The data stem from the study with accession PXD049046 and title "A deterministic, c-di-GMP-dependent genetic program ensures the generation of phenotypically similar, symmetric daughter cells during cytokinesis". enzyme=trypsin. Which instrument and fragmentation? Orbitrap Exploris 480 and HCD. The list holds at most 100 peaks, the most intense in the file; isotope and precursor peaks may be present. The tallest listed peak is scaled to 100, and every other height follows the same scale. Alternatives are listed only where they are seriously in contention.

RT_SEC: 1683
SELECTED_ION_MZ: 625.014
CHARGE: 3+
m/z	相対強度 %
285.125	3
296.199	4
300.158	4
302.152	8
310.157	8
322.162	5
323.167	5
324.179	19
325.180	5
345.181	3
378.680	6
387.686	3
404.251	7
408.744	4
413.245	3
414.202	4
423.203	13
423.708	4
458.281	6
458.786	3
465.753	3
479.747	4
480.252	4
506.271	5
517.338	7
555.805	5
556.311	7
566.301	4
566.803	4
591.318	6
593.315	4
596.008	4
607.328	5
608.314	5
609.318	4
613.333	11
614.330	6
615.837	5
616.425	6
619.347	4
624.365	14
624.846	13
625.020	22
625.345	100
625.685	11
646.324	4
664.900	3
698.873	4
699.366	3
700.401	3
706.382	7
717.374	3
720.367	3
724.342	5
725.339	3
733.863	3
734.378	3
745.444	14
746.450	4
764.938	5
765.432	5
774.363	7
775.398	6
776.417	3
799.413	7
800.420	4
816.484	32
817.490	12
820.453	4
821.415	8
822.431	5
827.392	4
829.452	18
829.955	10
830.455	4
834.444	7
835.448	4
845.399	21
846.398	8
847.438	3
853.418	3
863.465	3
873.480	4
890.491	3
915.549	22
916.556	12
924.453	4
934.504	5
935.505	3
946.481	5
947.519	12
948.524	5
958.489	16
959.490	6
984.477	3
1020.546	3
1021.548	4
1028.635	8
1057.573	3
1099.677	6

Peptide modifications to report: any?
No, nothing to report.

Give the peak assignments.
{"300.158": "VAE internal", "345.181": "b(3)", "378.680": "b(7)-H2O^2", "387.686": "b(7)^2", "404.251": "y(3)", "408.744": "y(7)^2", "414.202": "b(8)-H2O^2", "423.203": "b(8)^2", "423.708": "b(8)^2 isotope", "458.281": "y(8)^2", "458.786": "y(8)^2 isotope", "479.747": "b(9)^2", "480.252": "b(9)^2 isotope", "517.338": "y(4)", "555.805": "b(11)-H2O^2", "556.311": "b(11)-H2O^2 isotope", "596.008": "y(16)^3", "619.347": "parent-NH3^3", "625.020": "parent^3", "664.900": "y(12)^2", "700.401": "y(13)^2", "745.444": "y(6)", "746.450": "y(6) isotope", "764.938": "y(14)^2", "774.363": "b(7)", "816.484": "y(7)", "817.490": "y(7) isotope", "820.453": "y(15)-H2O^2", "827.392": "b(8)-H2O", "829.452": "y(15)^2", "829.955": "y(15)^2 isotope", "830.455": "y(15)^2 2nd isotope", "845.399": "b(8)", "846.398": "b(8) isotope", "915.549": "y(8)", "916.556": "y(8) isotope", "958.489": "b(9)", "959.490": "b(9) isotope", "1028.635": "y(9)", "1057.573": "b(10)", "1099.677": "y(10)"}

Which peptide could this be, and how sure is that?
#1 SKEEATQALVAEVLKEK (firm)